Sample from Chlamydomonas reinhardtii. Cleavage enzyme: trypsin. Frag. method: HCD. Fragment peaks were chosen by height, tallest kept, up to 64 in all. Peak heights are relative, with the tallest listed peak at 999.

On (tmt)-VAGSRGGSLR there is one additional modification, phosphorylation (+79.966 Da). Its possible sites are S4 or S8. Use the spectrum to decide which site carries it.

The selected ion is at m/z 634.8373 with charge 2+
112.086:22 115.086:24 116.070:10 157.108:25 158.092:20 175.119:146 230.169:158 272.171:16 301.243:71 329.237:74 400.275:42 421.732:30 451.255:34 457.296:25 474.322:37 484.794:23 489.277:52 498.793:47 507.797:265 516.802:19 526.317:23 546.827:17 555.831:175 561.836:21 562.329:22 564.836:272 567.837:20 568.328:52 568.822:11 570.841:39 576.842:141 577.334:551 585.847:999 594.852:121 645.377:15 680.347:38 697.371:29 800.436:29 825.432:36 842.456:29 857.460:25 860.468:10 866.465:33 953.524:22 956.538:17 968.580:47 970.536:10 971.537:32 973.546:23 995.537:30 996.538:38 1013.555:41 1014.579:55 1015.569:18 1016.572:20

Localization to S4 is in line with y(5) at 489.277 and y(6) at 645.377; localization to S8 is not. Site assignment: S4 ((tmt)-VAGS(ph)RGGSLR).

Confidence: 99%
Identified fragments: 585.847 prec-H3PO4++, 230.169 tag ion, 175.119 y(1), 329.237 b(1), 301.243 a(1), 489.277 y(5), 498.793 b(9)-H3PO4++, 400.275 b(2), 421.732 y(9)-H3PO4++, 842.456 y(9)-H3PO4, 457.296 b(3), 157.108 y(1)-H2O, 526.317 b(4)-H3PO4, 112.086 immonium R-NH3, 158.092 y(1)-NH3, 645.377 y(6)